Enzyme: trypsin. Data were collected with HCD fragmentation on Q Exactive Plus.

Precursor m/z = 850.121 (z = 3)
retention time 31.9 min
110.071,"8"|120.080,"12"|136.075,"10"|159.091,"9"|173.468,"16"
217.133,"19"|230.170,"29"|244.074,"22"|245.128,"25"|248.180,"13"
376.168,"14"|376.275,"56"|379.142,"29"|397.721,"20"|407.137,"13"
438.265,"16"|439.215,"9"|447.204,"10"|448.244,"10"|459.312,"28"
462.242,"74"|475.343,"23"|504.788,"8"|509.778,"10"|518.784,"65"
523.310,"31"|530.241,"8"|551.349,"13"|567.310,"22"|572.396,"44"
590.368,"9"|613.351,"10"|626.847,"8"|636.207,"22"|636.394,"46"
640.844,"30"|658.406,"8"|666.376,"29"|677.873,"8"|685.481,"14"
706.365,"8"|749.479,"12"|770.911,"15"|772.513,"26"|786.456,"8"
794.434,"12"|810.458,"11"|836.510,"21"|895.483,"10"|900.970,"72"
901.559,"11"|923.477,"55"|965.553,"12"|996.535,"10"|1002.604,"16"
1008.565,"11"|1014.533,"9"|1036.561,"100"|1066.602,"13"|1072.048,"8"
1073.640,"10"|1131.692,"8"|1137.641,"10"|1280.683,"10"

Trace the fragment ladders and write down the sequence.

A neutral mass of 2547.341 Da follows from the precursor at m/z 850.121 with charge 3+.

Reading the y ions from the C-terminus, with water plus a proton (19.018) as the start:
y1 376.275: +357.257 = K(+229.16)
y2 523.310: +147.035 = M(+15.99)
y3 636.394: +113.084 = L/I
y4 749.479: +113.085 = L/I
y5 836.510: +87.031 = S
y6 965.553: +129.043 = E
y7 1066.602: +101.049 = T
y8 1137.641: +71.039 = A
Going from the last y ion to the whole peptide (MH+): 1410.71 = a gap of unknown composition

For the b series, read from the N-terminus and start from a proton (1.007):
b2 438.265: +437.258 = a gap that may be A + H, after taking off the terminal +229.16 (this step gives no order)
b3 551.349: +113.084 = L/I
b4 666.376: +115.027 = D
b5 794.434: +128.058 = Q
b6 923.477: +129.043 = E
b7 1036.561: +113.084 = L/I
b9 1280.683: +244.122 = a gap that may be F + P, or L/I + M (this step gives no order)

Joining the ladders at b 1280.683 and y 1137.641: 131.03 = M

That gives [gap 437.258]LDQEL[gap 244.122]MATESLLM(ox)K(tmt); these steps do not settle the rest. Any L could be I.

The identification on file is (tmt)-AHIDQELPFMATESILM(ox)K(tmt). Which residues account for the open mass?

(tmt)-AH accounts for the 437.258 gap (calc. 437.259).
PF accounts for the 244.122 gap (calc. 244.121).
Total: 2547.348 Da calculated, 2547.341 Da from the precursor.

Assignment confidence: confident
Peak assignments: imm H (110.07), imm F (120.08), int PF-CO (217.13), intact tag (230.17), int PF (245.13), int PFM (376.17), y1 (376.28), b5²⁺ (397.72), b2 (438.27), int PFMA (447.20), y2-CH4SO (459.31), b6²⁺ (462.24), b7-H2O²⁺ (509.78), b7²⁺ (518.78), y2 (523.31), b3 (551.35), b8²⁺ (567.31), y3-CH4SO (572.40), y3 (636.39), b9²⁺ (640.84), b4 (666.38), y4-CH4SO (685.48), b10²⁺ (706.37), y4 (749.48), y5-CH4SO (772.51), b5 (794.43), y5 (836.51), a6 (895.48), y6-CH4SO (901.56), b6 (923.48), y6 (965.55), y7-CH4SO (1002.60), a7 (1008.57), b7 (1036.56), y7 (1066.60), y8-CH4SO (1073.64), y8 (1137.64), b9 (1280.68)